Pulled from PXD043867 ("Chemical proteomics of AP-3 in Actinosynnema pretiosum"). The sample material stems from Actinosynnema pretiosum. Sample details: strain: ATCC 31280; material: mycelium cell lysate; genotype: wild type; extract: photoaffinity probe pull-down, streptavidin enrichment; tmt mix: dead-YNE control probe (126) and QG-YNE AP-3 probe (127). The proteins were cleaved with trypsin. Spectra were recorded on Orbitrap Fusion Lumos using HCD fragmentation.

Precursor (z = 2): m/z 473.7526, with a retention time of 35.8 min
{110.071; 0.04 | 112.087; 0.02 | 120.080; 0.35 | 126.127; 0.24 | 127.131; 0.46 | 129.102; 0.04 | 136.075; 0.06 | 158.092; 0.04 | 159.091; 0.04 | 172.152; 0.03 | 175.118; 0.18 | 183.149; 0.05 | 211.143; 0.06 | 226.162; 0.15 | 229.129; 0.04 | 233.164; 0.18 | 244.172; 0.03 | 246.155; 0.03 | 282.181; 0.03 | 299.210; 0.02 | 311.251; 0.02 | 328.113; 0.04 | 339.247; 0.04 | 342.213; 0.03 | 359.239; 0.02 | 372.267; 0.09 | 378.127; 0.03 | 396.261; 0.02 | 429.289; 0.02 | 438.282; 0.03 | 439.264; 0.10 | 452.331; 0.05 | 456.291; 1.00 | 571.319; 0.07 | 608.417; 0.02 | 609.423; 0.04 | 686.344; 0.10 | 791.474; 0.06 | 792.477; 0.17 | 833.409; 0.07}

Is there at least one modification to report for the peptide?
No.

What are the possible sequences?
#1 LFDDPLAR, 99%

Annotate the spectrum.
y4 456.29; F immonium 120.08; a2 233.16; y1 175.12; y6 686.34; y4-NH3 439.26; y5 571.32; y7 833.41; int. PL 211.14; int. PL-CO 183.15; y2-NH3 229.13; y1-NH3 158.09; int. DDP 328.11; int. PLA 282.18; y2 246.16; y3-NH3 342.21; y4-H2O 438.28; int. FDD 378.13; y3 359.24; R-NH3 immonium 112.09

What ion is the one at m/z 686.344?
m/z 686.344 = y6; the last 6 residues (DDPLAR), charge 1+.

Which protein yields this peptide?
S-adenosyl-L-methionine-dependent methyltransferase (A0A1U9Y7R0), residues 43 to 50 (other genes whose proteins hold it: 1).

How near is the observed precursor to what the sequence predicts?
The theoretical m/z is 473.7533, which gives an error of -1.4 ppm.